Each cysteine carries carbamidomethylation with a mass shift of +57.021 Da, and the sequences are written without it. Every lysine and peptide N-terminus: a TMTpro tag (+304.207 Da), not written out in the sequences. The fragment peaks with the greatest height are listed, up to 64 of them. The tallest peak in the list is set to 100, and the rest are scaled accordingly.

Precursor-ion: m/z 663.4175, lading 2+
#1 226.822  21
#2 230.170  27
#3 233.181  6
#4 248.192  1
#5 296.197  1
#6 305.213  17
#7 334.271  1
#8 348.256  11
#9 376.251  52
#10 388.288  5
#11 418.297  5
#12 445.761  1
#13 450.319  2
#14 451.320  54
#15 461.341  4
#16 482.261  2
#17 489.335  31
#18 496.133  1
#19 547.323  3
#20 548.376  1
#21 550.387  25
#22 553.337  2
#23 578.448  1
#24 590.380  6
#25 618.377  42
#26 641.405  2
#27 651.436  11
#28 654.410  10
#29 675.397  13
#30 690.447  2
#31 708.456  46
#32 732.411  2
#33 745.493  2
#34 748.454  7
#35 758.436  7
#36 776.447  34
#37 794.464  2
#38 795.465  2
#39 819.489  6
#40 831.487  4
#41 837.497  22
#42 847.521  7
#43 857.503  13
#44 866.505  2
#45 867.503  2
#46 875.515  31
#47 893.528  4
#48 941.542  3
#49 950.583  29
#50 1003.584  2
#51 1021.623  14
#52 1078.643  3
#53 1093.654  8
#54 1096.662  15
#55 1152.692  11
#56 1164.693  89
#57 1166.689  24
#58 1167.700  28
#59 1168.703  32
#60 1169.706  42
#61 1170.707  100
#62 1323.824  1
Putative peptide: ALEGTVK
Est. probability: 0.99
Competing matches: -
Calculated mass: 1324.8211 Da
Error: -0.5 ppm
Explained intensity: 50%
Cleavages seen: 6 of 6
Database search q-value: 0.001
Organism: Bdellovibrio bacteriovorus
Order taken from the database: none
Fragment assignments: 305.213: cleaved tag; 348.256: a1; 376.251: b1; 451.320: y1; 461.341: a2; 489.335: b2; 550.387: y2; 590.380: a3; 618.377: b3; 651.436: y3; 654.410: precursor-H2O^2; 675.397: b4; 690.447: y4-H2O; 708.456: y4; 748.454: a5; 758.436: b5-H2O; 776.447: b5; 819.489: y5-H2O; 837.497: y5; 847.521: a6; 857.503: b6-H2O; 875.515: b6; 950.583: y6

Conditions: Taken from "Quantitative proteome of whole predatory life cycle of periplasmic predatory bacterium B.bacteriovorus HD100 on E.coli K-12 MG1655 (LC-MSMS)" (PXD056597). Derived from Bdellovibrio bacteriovorus HD100. Experimental condition: strain: HD100 and K-12 MG1655; material: cell pellet; genotype: wild type; medium: Ca/HEPES buffer. The protein sample was treated with trypsin for digestion. These spectra were measured on Orbitrap Fusion Lumos.